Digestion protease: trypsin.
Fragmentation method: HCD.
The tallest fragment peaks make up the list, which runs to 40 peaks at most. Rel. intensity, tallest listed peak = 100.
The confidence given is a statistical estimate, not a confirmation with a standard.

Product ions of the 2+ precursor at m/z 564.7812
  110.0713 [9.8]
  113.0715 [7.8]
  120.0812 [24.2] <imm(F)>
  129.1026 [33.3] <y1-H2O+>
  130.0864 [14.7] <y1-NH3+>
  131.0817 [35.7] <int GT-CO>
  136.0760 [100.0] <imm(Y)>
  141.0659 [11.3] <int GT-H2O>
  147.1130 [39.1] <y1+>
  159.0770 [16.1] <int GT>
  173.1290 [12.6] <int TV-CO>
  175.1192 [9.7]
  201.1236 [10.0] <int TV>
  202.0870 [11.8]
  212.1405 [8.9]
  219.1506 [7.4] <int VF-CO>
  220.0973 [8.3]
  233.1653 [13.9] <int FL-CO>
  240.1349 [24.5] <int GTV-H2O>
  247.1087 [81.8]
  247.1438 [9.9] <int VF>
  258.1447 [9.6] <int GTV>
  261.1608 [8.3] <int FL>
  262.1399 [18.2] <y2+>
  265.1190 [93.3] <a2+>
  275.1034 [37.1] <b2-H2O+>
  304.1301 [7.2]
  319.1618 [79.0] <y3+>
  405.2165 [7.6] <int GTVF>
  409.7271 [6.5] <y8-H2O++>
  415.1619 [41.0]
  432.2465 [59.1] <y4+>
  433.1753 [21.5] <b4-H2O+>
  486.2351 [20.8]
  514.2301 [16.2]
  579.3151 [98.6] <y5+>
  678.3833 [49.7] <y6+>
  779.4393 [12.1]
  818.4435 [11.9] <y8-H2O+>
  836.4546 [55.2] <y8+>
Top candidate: EYGTVFLGDK, probability 0.50; else EYGTVFIGDK, probability 0.50
Observed mass: 1127.548 Da